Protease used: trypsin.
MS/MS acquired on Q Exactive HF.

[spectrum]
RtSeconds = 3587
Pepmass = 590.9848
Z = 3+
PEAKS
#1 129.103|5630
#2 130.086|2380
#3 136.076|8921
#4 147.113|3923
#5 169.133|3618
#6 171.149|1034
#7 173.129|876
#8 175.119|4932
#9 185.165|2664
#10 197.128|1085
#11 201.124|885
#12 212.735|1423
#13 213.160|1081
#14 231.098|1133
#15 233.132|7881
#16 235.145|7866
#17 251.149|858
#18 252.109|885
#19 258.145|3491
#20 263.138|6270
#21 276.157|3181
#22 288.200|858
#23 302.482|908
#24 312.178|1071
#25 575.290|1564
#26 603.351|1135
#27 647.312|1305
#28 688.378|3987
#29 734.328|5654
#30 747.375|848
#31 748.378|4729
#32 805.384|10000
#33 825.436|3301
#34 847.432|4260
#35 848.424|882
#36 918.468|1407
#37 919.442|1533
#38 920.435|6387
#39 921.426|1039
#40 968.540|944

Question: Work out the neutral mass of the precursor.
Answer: 1769.933 Da, from (m/z − 1.00728) × 3.

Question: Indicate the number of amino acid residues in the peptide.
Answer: Residue count: 15.

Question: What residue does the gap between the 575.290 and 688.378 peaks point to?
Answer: The separation is 113.088, consistent with leucine or isoleucine (L/I) at residue mass 113.084.

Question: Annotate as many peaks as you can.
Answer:
- y1-H2O, 129.103
- y6, 748.378
- y7, 847.432
- b6, 688.378
- y1, 147.113
- y2-H2O, 258.145
- b7, 825.436
- y2, 276.157
- y1-NH3, 130.086
- b5, 575.290
- a2, 197.128

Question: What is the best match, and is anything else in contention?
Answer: (-17.03)-QIVHNIHVVTELEEK (confidence 0.99)

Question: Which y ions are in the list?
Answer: y1, y2, y6 and y7.